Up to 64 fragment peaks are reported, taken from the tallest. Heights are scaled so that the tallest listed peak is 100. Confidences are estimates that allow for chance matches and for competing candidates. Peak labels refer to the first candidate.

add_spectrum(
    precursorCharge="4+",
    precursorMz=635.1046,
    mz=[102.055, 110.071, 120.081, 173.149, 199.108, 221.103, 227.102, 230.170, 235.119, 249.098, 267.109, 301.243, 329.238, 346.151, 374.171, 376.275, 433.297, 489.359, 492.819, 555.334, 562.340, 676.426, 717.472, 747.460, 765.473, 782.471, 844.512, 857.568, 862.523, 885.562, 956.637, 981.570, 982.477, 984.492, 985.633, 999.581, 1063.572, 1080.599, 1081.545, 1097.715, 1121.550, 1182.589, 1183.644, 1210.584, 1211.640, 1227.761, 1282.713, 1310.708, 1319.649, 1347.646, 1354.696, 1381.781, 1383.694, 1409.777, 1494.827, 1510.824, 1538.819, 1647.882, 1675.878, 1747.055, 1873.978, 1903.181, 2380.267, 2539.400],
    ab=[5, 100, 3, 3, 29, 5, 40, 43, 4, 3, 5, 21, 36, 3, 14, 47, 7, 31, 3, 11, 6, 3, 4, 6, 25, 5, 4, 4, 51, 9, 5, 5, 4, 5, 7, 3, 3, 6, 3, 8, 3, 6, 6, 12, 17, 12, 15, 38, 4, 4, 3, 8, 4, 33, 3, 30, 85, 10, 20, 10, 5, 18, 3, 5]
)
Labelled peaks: 376.275: y1, 489.359: y2, 765.473: y4, 862.523: y5, 999.581: y6, 329.238: b1, 555.334: b3, 782.471: b5, 1080.599: b8, 1211.640: b9, 1310.708: b10, 1409.777: b11, 1538.819: b12, 1675.878: b13, 747.460: y4-H2O, 844.512: y5-H2O, 981.570: y6-H2O, 1063.572: b8-NH3, 301.243: a1, 1183.644: a9, 1282.713: a10, 1381.781: a11, 1510.824: a12, 1647.882: a13, 199.108: internal-PE-CO, 227.102: internal-PE, 235.119: internal-HP, 249.098: internal-EH-H2O, 267.109: internal-EH, 374.171: internal-PEF, 102.055: immonium E, 110.071: immonium H, 120.081: immonium F, 230.170: whole tag
Best match: (+229.16)-VPEARPNSMVVEHPEFLK(+229.16), 99%
Explained intensity: 82% | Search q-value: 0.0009 | Protein match: Gelsolin (GSN, P06396) | Position in protein: 44-61 | Species: Homo sapiens | Residues whose order the peaks leave open: P2-E3, A4-R5, P6-S8, E15-F16

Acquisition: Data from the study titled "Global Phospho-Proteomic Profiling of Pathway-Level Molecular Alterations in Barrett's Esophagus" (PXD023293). Source species: Homo sapiens. Conditions of this sample: material: esophageal biopsy; multiplexed: Barrett's esophagus, paired adjacent normal and non-Barrett's control biopsies. Enzymatic digestion was performed using trypsin. Instrument of acquisition: Q Exactive HF-X. Fragments with a clear isotope pattern were recalculated as singly charged ions.